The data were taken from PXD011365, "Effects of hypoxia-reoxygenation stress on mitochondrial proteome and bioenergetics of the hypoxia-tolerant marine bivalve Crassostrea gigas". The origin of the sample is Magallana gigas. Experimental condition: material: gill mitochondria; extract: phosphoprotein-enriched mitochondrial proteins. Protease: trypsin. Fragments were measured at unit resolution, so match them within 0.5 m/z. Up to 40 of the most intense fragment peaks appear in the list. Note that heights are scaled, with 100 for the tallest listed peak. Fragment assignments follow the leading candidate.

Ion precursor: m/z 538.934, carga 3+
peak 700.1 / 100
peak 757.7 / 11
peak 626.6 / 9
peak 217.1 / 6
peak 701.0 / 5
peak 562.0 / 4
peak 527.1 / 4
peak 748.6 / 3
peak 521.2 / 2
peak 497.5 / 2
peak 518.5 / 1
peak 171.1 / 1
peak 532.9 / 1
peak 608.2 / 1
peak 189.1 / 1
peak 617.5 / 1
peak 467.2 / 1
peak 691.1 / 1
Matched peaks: 562.0 = y9^2; 626.6 = y10^2; 700.1 = y11^2; 757.7 = y12^2; 217.1 = b2; 748.6 = y12-H2O^2
Best candidate: TDFEETVKEELFK - probable, 90%
Modifications: none | Explained intensity: 86%